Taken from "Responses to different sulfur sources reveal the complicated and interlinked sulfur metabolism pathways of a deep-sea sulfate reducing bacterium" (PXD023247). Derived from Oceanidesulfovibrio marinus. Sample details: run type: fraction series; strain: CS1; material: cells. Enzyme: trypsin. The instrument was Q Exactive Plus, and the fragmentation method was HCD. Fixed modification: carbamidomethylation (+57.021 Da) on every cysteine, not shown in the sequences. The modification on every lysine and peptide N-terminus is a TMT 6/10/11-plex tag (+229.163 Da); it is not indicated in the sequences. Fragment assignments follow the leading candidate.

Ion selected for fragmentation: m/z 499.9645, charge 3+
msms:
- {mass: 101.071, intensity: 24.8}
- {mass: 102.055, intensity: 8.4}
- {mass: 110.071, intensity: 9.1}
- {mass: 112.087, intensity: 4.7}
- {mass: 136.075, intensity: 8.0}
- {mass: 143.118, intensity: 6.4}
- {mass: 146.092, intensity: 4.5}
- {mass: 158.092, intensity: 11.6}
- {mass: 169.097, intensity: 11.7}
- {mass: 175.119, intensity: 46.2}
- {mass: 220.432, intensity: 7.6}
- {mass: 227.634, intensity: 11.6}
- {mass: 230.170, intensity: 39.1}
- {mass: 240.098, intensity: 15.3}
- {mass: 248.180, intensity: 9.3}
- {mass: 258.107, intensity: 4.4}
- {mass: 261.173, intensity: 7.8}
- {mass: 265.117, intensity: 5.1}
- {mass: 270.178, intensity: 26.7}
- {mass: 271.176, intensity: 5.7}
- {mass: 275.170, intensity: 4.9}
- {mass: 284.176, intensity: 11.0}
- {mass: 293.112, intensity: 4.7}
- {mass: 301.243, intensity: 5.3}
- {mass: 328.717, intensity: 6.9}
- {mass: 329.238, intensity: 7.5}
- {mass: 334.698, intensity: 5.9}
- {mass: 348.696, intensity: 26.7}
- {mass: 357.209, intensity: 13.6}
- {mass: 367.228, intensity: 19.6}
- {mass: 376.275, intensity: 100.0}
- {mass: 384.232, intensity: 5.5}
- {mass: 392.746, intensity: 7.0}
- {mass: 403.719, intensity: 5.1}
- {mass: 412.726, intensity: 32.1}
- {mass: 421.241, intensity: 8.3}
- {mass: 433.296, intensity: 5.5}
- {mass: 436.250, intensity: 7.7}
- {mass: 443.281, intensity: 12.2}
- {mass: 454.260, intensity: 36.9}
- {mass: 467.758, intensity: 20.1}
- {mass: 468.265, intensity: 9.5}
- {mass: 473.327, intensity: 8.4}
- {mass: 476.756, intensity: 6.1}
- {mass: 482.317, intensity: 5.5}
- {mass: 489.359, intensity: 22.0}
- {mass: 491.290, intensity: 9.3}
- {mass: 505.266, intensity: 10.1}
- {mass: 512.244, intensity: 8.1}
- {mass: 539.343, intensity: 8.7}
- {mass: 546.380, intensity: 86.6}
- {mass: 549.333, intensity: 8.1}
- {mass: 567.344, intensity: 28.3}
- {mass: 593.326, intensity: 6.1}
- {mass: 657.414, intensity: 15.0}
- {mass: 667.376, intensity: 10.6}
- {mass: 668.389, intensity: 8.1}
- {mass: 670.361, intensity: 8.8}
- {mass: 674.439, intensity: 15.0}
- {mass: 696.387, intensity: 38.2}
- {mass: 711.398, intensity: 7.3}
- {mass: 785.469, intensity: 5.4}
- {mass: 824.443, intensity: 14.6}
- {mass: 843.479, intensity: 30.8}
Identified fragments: 101.071: imm. Q | 102.055: imm. E | 110.071: imm. H | 227.634: b2++ | 230.170: tag ion | 240.098: internal EQ-H2O | 258.107: internal EQ | 275.170: b3-H2O++ | 284.176: b3++ | 348.696: b4++ | 367.228: b1 | 376.275: y1 | 403.719: b5-H2O++ | 412.726: b5++ | 436.250: b2-H2O | 454.260: b2 | 476.756: b6++ | 489.359: y2 | 505.266: b7++ | 546.380: y3 | 549.333: b3-H2O | 567.344: b3 | 657.414: y4-NH3 | 668.389: a4 | 674.439: y4 | 696.387: b4 | 785.469: y5-NH3 | 824.443: b5
Likeliest peptide: HSLEQQGLK (prob. 0.99)
Modified residues: only the fixed ones; Chemical formula: C60[13C]8H114N16[15N]2O19; Calculated monoisotopic mass: 1496.8717 Da; Explained intensity: 62%; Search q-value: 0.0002; Residues the ladder does not order: none